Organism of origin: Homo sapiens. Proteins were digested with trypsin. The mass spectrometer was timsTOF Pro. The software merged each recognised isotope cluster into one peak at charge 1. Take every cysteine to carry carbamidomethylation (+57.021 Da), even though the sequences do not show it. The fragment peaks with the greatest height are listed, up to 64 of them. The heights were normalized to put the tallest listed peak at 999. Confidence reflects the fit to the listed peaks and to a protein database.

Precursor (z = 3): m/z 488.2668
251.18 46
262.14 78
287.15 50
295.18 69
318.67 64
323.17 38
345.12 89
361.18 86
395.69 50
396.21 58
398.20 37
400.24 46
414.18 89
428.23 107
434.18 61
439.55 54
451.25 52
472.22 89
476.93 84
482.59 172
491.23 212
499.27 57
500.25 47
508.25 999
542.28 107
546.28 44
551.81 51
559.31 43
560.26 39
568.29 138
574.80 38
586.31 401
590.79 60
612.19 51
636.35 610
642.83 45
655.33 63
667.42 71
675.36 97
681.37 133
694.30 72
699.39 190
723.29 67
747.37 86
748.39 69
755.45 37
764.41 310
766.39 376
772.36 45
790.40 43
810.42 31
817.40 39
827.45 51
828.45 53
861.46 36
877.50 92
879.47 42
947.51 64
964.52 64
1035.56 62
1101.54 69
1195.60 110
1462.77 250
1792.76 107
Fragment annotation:
361.18 → y3
508.25 → y4
636.35 → y5
318.67 → y5^2+
764.41 → y6
877.50 → y7
964.52 → y8
1035.56 → y9
1195.60 → y10
428.23 → b3
499.27 → b4
586.31 → b5
699.39 → b6
827.45 → b7
551.81 → b9^2+
491.23 → y4-NH3
747.37 → y6-NH3
947.51 → y8-NH3
251.18 → b2-NH3
568.29 → b5-H2O
681.37 → b6-H2O
810.42 → b7-NH3
400.24 → a3
482.59 → p-NH3^3+
828.45 → b7 M+1
Rank 1: (+26)-LKCASLQKFGER (prob. 0.90)
Precursor error: +1.6 ppm
Bonds covered: 8 of 11
Organism: Homo sapiens
Order not shown by the fragments: L1-K2, G10-R12